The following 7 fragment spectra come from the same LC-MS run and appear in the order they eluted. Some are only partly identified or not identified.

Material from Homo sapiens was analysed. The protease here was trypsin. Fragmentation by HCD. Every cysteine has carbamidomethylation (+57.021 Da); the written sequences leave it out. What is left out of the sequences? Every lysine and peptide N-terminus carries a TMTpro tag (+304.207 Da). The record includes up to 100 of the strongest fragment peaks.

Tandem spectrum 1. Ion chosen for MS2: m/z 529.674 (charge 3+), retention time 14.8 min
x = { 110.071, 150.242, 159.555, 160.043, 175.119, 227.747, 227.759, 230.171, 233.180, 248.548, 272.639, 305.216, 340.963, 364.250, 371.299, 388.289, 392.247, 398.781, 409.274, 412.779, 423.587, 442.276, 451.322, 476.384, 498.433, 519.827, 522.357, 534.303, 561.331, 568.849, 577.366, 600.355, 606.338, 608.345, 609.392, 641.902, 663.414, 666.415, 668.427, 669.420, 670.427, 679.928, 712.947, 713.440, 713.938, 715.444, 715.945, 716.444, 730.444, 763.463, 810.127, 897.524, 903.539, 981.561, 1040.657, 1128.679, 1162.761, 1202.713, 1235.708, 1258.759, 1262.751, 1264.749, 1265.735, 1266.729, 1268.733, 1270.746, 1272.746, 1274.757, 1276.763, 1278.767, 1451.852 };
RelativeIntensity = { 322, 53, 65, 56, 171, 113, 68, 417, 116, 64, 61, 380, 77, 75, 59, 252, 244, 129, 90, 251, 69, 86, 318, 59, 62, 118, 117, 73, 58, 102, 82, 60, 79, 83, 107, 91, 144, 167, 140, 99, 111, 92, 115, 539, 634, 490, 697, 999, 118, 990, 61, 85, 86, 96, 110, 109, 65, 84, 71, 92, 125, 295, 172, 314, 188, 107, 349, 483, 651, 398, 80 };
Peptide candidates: unknown

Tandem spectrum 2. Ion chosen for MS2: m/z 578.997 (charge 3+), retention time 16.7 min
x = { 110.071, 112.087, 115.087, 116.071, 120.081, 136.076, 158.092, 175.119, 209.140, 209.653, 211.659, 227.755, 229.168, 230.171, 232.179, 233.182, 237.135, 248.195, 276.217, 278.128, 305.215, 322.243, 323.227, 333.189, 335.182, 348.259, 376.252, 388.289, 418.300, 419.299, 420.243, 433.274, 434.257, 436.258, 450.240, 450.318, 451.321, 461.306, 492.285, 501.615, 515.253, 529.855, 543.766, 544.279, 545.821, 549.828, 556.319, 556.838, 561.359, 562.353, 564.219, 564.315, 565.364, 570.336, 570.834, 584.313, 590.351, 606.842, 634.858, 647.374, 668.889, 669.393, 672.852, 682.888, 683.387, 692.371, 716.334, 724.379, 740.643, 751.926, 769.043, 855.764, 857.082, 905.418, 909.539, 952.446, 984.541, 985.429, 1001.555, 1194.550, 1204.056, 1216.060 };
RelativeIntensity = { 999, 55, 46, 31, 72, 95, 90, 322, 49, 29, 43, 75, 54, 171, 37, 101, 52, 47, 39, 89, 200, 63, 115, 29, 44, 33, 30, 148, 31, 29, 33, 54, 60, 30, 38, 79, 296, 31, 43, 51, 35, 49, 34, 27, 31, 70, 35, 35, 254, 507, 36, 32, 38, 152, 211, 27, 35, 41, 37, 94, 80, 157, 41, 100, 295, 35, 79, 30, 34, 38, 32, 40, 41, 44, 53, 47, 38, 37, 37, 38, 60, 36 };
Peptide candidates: none found

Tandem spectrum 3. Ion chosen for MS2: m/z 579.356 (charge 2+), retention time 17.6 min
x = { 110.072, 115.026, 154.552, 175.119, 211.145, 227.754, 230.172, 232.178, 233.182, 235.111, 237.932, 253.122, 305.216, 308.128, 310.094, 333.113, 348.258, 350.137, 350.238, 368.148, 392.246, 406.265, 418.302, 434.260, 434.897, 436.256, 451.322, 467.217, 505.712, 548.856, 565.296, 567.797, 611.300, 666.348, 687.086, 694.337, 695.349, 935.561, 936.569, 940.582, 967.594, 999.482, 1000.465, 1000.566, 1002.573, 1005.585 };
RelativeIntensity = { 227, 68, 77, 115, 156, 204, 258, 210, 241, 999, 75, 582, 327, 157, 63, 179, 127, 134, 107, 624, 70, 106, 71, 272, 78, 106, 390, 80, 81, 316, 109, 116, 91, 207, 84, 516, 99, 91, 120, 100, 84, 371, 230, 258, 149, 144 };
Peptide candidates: no confident match

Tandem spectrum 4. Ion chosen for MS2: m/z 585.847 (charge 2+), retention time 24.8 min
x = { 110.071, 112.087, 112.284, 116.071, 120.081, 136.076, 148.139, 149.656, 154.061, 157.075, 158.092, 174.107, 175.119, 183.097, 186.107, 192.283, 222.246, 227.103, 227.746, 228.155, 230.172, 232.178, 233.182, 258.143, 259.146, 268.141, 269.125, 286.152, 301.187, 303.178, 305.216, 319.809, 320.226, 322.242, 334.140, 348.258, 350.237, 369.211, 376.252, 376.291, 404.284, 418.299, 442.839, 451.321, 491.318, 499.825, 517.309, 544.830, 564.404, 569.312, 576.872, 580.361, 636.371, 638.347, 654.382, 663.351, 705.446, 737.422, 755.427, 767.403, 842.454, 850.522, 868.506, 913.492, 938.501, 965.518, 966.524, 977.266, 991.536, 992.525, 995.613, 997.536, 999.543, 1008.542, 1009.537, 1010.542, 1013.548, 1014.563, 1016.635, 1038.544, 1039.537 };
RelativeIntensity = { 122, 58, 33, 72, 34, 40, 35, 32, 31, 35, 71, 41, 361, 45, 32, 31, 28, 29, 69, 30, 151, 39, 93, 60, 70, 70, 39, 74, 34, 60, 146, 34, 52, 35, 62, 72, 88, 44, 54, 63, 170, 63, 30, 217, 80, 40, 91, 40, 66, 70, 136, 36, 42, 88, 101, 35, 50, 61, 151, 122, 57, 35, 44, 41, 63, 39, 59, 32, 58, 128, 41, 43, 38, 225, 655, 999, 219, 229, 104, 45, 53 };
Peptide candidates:
* VSYTLQR: 0.90
Peak identities:
  175.119 y1
  404.284 b1
  755.427 b4
  305.216 cleaved tag
  767.403 y6
  654.382 b3
  517.309 y4
  491.318 b2
  286.152 y2-17
  158.092 y1-17
  376.291 a1
  737.422 b4-18
  303.178 y2
  112.087 imm R-17
  868.506 b5
  636.371 b3-18
  136.076 imm Y
  663.351 y5-17

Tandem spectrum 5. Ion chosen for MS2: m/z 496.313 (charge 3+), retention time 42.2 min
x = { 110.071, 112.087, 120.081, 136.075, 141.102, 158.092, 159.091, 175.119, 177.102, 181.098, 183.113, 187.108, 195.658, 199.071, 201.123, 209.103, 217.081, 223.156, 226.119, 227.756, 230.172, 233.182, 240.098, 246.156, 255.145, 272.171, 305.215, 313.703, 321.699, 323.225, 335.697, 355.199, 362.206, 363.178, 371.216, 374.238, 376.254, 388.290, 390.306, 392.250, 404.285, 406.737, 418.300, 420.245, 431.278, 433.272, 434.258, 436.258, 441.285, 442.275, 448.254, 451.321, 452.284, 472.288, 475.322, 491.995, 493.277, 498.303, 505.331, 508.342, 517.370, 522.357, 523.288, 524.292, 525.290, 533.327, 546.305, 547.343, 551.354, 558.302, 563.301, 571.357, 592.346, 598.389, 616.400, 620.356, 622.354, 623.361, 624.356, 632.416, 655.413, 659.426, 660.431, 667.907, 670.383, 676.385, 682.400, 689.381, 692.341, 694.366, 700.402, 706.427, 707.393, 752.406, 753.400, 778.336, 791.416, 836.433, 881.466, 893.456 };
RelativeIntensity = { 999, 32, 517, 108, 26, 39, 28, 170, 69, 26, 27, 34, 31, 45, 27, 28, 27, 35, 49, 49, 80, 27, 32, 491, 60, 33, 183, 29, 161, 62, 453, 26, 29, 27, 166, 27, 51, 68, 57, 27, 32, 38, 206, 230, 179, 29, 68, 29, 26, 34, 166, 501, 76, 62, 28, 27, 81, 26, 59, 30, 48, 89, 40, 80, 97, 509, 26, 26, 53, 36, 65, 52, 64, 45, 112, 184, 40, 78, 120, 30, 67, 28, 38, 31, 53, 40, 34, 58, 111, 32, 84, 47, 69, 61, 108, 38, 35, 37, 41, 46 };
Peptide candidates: none found

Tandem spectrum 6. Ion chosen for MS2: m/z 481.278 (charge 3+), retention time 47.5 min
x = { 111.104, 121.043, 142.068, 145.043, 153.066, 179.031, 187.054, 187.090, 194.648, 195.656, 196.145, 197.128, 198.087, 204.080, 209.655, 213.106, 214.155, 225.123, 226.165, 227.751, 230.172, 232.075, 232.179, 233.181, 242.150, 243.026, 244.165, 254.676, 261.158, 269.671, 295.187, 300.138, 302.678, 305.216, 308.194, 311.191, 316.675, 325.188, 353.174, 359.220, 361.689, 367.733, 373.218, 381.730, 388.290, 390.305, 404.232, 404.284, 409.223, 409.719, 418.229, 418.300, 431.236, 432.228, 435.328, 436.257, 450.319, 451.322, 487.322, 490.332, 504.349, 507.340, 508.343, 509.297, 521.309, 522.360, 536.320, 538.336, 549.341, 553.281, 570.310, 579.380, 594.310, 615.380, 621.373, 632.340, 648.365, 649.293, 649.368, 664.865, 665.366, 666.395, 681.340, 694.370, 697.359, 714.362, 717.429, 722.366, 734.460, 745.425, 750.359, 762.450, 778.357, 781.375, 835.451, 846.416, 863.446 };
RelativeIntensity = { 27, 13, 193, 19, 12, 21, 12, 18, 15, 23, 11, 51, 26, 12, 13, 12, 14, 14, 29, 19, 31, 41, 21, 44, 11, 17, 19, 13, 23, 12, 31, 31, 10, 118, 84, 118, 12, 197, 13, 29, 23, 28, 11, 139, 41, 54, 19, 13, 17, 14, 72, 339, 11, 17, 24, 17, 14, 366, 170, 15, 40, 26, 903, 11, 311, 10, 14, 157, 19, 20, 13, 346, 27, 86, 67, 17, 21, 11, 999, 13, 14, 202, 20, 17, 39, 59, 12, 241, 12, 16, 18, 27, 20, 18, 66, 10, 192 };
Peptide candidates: unidentified

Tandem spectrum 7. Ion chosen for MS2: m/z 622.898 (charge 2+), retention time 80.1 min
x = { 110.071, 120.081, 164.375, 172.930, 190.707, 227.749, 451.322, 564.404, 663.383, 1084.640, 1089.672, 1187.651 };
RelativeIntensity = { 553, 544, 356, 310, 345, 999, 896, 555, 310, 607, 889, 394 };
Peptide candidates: unidentified